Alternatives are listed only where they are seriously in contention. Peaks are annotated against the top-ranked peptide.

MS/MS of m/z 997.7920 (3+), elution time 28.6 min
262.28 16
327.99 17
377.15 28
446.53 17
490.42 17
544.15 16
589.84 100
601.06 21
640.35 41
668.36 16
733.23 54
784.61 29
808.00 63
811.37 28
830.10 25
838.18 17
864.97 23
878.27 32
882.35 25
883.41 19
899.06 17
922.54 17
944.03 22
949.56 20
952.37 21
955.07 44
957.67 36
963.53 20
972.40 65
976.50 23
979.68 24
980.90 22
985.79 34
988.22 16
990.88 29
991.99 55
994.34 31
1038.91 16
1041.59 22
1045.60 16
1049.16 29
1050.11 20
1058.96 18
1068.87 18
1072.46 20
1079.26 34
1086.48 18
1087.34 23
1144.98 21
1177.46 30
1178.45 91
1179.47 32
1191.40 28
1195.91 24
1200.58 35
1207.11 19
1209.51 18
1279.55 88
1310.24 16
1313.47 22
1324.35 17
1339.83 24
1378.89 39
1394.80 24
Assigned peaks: {"838.18": "y8", "952.37": "y10 +GG", "1178.45": "y12 +PE", "589.84": "y12(2+)", "1279.55": "y13 +T", "640.35": "y13(2+)", "377.15": "b3 +TC[+57.0215]D", "733.23": "b6 +IKD", "1086.48": "b9 +PQQ", "1200.58": "b10 +N", "1313.47": "b11 +I", "1049.16": "b18(2+)", "601.06": "b10(2+) or b5-NH3", "991.99": "prec-H2O(3+)", "1179.47": "y12 M+1"}
Peptide candidates:
* TC[+57.0215]DIKDPQQNINWVTPEGGGGPKYEGM - confident
Modified residues: carbamidomethylation on C2
Molecular formula: C128H195N35O44S2
Monoisotopic mass: 2990.3539 Da
Precursor error: +0.1 ppm
Share of listed intensity explained: 35%
Measured neutral mass: 2990.354 Da
Stretches of unproven order: T1-D3, I4-D6, P7-Q9, N12-V14, P16-E17, G20-M27

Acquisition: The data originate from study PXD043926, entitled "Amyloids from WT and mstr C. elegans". Material from Caenorhabditis elegans was analysed. Experimental condition: strain: N2; genotype: wild type; material: whole worms; time: young adult; extract: amyloid enrichment (water-recovered, NaCl-precipitated insoluble fraction). Proteolysis: trypsin. Tandem mass spectra were obtained on Orbitrap Fusion Lumos by means of HCD fragmentation. Low-resolution MS/MS; allow 0.5 m/z on fragment masses.